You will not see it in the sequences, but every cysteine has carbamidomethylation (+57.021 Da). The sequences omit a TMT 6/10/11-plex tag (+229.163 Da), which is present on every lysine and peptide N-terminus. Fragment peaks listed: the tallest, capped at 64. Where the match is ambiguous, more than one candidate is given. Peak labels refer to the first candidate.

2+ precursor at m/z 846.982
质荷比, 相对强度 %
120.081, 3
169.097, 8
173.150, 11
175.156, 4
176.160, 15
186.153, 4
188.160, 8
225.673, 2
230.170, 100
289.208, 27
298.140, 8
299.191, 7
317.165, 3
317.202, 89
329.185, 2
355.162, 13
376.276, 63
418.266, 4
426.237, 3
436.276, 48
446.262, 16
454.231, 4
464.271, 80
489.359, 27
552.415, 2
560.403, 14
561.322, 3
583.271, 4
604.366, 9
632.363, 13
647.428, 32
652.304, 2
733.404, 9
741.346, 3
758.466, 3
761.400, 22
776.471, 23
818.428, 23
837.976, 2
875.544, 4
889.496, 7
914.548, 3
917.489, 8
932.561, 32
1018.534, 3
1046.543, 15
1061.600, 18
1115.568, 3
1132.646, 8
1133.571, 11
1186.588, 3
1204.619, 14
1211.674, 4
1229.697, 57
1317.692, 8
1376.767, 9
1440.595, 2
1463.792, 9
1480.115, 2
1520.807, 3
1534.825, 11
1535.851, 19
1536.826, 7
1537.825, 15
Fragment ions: [(376.276, "y1"), (489.359, "y2"), (560.403, "y3"), (647.428, "y4"), (776.471, "y5"), (875.544, "y6"), (932.561, "y7"), (1061.600, "y8"), (1132.646, "y9"), (1229.697, "y10"), (1376.767, "y11"), (317.202, "b1"), (464.271, "b2"), (561.322, "b3"), (632.363, "b4"), (761.400, "b5"), (818.428, "b6"), (917.489, "b7"), (1046.543, "b8"), (1133.571, "b9"), (1204.619, "b10"), (1317.692, "b11"), (758.466, "y5-H2O"), (914.548, "y7-H2O"), (1211.674, "y10-H2O"), (446.262, "b2-H2O"), (1115.568, "b9-H2O"), (1186.588, "b10-H2O"), (289.208, "a1"), (436.276, "a2"), (604.366, "a4"), (733.404, "a5"), (889.496, "a7"), (837.976, "precursor-H2O^2+"), (169.097, "PA internal"), (298.140, "PAE internal"), (355.162, "PAEG internal"), (454.231, "PAEGV internal"), (583.271, "PAEGVE internal"), (120.081, "imm. F"), (230.170, "whole tag")]
Suggested sequence: SFPAEGVESALK
Estimated probability: 99%
PTMs: only the fixed ones
Share of listed intensity explained: 86%
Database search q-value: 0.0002
Species: Homo sapiens
Neutral mass: 1691.949 Da
Order taken from the database: none

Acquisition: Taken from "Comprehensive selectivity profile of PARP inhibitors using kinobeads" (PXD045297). The sample was prepared from Homo sapiens. Sample conditions: material: lysate mix of HEK293, K-562, HepG2 cells and placenta; method: kinobeads pull-down, TMT labelled. Enzyme used for proteolysis: trypsin.